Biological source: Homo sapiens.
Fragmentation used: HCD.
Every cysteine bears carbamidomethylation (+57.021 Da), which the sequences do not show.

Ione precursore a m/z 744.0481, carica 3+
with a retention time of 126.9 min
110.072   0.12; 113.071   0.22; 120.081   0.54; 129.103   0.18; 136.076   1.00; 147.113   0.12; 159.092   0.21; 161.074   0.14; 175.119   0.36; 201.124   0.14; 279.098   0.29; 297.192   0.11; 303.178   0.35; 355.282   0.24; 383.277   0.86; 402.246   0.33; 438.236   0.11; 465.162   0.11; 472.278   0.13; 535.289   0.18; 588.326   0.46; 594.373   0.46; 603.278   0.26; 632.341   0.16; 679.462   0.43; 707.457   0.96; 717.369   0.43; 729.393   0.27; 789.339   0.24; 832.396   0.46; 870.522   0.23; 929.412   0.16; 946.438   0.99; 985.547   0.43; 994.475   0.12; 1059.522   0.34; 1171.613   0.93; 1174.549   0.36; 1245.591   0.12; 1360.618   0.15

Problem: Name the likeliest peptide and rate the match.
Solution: RIIPGGIYDADLNDEWVQR
Assignment confidence: 99%
Competing matches: -

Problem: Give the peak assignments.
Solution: y1 at 175.119; y2 at 303.178; y3 at 402.246; y4 at 588.326; y5 at 717.369; y6 at 832.396; y7 at 946.438; y8 at 1059.522; y9 at 1174.549; y10 at 1245.591; y11 at 1360.618; b3 at 383.277; b6 at 594.373; b7 at 707.457; b8 at 870.522; b9 at 985.547; b11 at 1171.613; y7-NH3 at 929.412; a3 at 355.282; a7 at 679.462; YD internal at 279.098; YDAD internal at 465.162; PGGIYD internal at 603.278; Y immonium at 136.076; W immonium at 159.092